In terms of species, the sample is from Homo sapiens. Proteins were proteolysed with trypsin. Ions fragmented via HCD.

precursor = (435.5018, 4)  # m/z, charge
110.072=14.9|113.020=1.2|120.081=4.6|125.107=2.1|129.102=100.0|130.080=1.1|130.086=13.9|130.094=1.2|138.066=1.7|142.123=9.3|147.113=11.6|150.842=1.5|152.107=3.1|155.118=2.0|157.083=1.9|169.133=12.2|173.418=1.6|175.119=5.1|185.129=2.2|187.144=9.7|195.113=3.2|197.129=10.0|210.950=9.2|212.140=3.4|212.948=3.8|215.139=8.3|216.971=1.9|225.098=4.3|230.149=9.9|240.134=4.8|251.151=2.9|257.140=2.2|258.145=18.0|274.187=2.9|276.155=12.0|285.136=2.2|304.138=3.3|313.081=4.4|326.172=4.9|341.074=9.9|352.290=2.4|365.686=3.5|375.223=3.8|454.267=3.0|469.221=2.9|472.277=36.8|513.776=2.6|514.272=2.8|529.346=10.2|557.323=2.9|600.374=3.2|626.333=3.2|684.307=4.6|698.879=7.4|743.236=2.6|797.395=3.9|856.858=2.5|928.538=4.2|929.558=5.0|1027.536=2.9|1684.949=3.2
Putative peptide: LTKPSHFTNIKPVEK
Estimated probability: 99%
Chemical formula: C80H131N21O22
Precursor error: +0.2 ppm
Bond coverage: 9 of 14
Protein match: Zinc finger E-box-binding homeobox 2 (ZEB2, O60315)
Species: Homo sapiens
Labelled peaks: {"imm. H": 110.07, "imm. F": 120.08, "y1-H2O": 129.10, "y1-NH3": 130.09, "y1": 147.11, "a2": 187.14, "b2-H2O": 197.13, "b2": 215.14, "y2-H2O": 258.15, "y2": 276.16, "int PVE": 326.17, "y3": 375.22, "y4-H2O": 454.27, "int PSHF": 469.22, "y4": 472.28, "b9²⁺": 513.78, "y5": 600.37, "int PSHFTN": 684.31, "y12²⁺": 698.88, "y8": 928.54}